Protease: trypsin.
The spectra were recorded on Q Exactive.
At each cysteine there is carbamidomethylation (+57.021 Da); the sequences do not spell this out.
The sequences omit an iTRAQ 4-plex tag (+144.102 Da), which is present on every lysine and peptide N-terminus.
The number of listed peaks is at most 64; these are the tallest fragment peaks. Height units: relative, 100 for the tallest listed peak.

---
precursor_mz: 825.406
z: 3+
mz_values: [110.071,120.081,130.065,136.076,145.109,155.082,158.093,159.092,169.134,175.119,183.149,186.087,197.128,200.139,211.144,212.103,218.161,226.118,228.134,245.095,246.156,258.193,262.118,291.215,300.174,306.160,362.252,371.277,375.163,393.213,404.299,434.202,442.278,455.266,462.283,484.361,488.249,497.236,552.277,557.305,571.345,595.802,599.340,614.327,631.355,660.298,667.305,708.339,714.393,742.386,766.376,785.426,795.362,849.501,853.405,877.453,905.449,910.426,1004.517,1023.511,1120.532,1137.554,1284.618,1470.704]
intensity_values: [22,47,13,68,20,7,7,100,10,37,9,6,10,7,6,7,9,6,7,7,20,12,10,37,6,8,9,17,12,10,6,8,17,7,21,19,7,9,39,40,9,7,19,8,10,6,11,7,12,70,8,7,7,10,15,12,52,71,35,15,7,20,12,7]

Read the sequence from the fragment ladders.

Neutral precursor mass: 2473.196 Da, from m/z 825.406 at charge 3+.

Here is the y series, read from the C-terminus and starting from water plus a proton (19.018):
y1 175.119: +156.101 = R
y(n) 552.277: +377.158 = an unassigned stretch
y(n) 667.305: +115.028 = D
y(n) 766.376: +99.071 = V
y(n) 853.405: +87.029 = S
y(n) 910.426: +57.021 = G
y(n) 1023.511: +113.085 = L/I
y(n) 1137.554: +114.043 = N
y(n) 1284.618: +147.064 = F
y(n) 1470.704: +186.086 = W
From the last y ion to the intact peptide (MH+): 1003.50 = an unassigned stretch

b series, read from the N-terminus, starting from a proton (1.007):
b1 246.156: +245.149 = T with the terminal +144.10
b3 442.278: +196.122 = perhaps P + V (order unknown)
b4 557.305: +115.027 = D
b5 614.327: +57.022 = G
b6 742.386: +128.059 = Q
b7 905.449: +163.063 = Y
b8 1004.517: +99.068 = V

From these steps alone: T<196.122>DGQYVWFNLGSVD<377.158>R. L stands for leucine or isoleucine, which have the same mass.

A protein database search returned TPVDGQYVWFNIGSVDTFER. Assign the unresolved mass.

196.122: PV, 196.121 by calculation
377.158: TFE, 377.159 by calculation
Total: 2473.204 Da calculated, 2473.196 Da from the precursor.

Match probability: 99%
Labelled peaks: 159.09 is immonium W | 910.43 is y8 | 742.39 is b6 | 136.08 is immonium Y | 905.45 is b7 | 120.08 is immonium F | 557.31 is b4 | 552.28 is y4 | 175.12 is y1 | 1004.52 is b8 | 145.11 is intact tag | 246.16 is b1 | 1137.55 is y10 | 442.28 is b3 | 1023.51 is y9 | 853.41 is y7 | 714.39 is a6 | 1284.62 is y11 | 877.45 is a7 | 667.31 is y5 | 169.13 is internal PV-CO | 197.13 is internal PV | 262.12 is internal FN | 497.24 is internal PVDGQ | 218.16 is a1 | 614.33 is b5 | 434.20 is y3-NH3 | 766.38 is y6 | 200.14 is internal NI-CO | 158.09 is y1-NH3 | 1470.70 is y12 | 228.13 is internal NI | 1120.53 is y10-NH3 | 660.30 is internal PVDGQY | 186.09 is internal GQ | 226.12 is y3 2+